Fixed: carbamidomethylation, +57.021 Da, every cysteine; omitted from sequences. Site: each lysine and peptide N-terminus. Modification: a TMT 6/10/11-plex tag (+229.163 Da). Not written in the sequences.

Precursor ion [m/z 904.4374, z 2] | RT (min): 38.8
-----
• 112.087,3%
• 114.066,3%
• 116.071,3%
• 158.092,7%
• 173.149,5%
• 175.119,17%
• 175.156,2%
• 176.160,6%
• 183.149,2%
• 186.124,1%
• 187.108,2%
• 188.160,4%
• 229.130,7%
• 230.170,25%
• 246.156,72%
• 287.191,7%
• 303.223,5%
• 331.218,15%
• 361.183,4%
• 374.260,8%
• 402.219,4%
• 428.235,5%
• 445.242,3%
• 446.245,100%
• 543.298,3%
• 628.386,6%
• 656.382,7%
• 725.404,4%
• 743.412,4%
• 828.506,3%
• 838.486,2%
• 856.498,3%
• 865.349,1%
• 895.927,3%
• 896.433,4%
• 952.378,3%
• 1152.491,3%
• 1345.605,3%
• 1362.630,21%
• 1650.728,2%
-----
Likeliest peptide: TDPISLSNCTEDAR
Confidence: very high
Elemental formula: C70[13C]4H123N20[15N]O29S
Calculated monoisotopic mass: 1806.8621 Da
Explained intensity: 86%
Cleavages seen: 10 of 13
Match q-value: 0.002
Protein's organism: Mus musculus
Order not shown by the fragments: N8-E11
Fragment annotation: [(175.119, "y1"), (246.156, "y2"), (361.183, "y3"), (865.349, "y7"), (952.378, "y8"), (1152.491, "y10"), (1362.630, "y12"), (331.218, "b1"), (446.245, "b2"), (543.298, "b3"), (656.382, "b4"), (743.412, "b5"), (856.498, "b6"), (158.092, "y1-NH3"), (229.130, "y2-NH3"), (1345.605, "y12-NH3"), (428.235, "b2-H2O"), (725.404, "b5-H2O"), (838.486, "b6-H2O"), (303.223, "a1"), (628.386, "a4"), (828.506, "a6"), (895.927, "parent-NH3^2+"), (112.087, "immonium R-NH3"), (230.170, "whole tag"), (896.433, "parent-NH3^2+ 13C")]

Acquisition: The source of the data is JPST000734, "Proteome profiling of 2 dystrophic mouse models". The sample was sourced from Mus musculus. Conditions of this sample: strain: C57BL/6 background; material: tibialis anterior muscle; health: mixed: healthy and Duchenne muscular dystrophy models; time: 16 weeks of age; multiplexed genotypes: wild type, mdx, mdx52 (3 mice each); fraction: IEF fraction 11. Digestion protease: trypsin. Instrument: Q Exactive (fragmentation by HCD).